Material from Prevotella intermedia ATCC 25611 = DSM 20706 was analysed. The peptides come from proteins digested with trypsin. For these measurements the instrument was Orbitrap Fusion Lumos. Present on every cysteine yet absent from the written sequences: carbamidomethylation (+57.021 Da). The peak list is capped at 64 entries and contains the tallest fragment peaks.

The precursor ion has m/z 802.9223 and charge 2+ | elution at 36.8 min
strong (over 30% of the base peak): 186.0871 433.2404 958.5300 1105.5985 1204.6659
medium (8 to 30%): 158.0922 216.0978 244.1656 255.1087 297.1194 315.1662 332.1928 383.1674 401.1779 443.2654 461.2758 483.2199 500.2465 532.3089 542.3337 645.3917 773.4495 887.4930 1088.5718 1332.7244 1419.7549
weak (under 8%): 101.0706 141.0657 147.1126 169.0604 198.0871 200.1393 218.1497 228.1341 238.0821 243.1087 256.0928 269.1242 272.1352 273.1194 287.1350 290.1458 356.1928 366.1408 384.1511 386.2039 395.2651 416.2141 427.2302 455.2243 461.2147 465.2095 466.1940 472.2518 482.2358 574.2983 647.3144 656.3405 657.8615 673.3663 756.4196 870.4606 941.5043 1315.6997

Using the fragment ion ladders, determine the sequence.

With a charge of 2+, the precursor at m/z 802.9223 amounts to 1603.830 Da as a neutral molecule.

Here is the y series, read from the C-terminus and starting from water plus a proton (19.018):
y1 147.1126: +128.0948 = K
y2 218.1497: +71.0371 = A
y3 332.1928: +114.0431 = N
y4 433.2404: +101.0476 = T
y5 532.3089: +99.0685 = V
y6 645.3917: +113.0828 = L/I
y7 773.4495: +128.0578 = Q
y8 887.4930: +114.0435 = N
y9 958.5300: +71.0370 = A
y10 1105.5985: +147.0685 = F
y11 1204.6659: +99.0674 = V
y12 1332.7244: +128.0585 = Q
y13 1419.7549: +87.0305 = S
From the last y ion to the intact peptide (MH+): 185.08 = a gap that fits A + N, or G + Q (order open)

b series, N-terminal residue first, counted from a proton (1.007):
b2 186.0871: +185.0798 = a gap that fits A + N, or G + Q (order open)
b3 273.1194: +87.0323 = S
b4 401.1779: +128.0585 = Q
b5 500.2465: +99.0686 = V
b6 647.3144: +147.0679 = F

Partial sequence: {185.0798}SQVFANQLVTNAK. L stands for leucine or isoleucine, which have the same mass.

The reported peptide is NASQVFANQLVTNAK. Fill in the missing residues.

185.0798 = NA (calculated 185.080)
Peptide mass: 1603.832 Da (calculated).

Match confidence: confident, 99%
Fragment assignments: 147.11 is y1, 218.15 is y2, 332.19 is y3, 433.24 is y4, 532.31 is y5, 645.39 is y6, 773.45 is y7, 887.49 is y8, 958.53 is y9, 1105.60 is y10, 1204.67 is y11, 1332.72 is y12, 1419.75 is y13, 186.09 is b2, 273.12 is b3, 401.18 is b4, 500.25 is b5, 647.31 is b6, 200.14 is y2-18, 315.17 is y3-17, 416.21 is y4-17, 756.42 is y7-17, 870.46 is y8-17, 941.50 is y9-17, 1088.57 is y10-17, 1315.70 is y12-17, 657.86 is y12-18(2+), 169.06 is b2-17, 255.11 is b3-18, 256.09 is b3-17, 383.17 is b4-18, 384.15 is b4-17, 482.24 is b5-18, 483.22 is b5-17, 158.09 is a2, 472.25 is a5, 198.09 is internal-SQ-18, 216.10 is internal-SQ, 228.13 is internal-QV, 243.11 is internal-NQ, 269.12 is internal-ASQ-18, 287.14 is internal-ASQ, 356.19 is internal-NQL, 386.20 is internal-ASQV, 427.23 is internal-ANQL, 461.21 is internal-FANQ, 101.07 is Imm-Q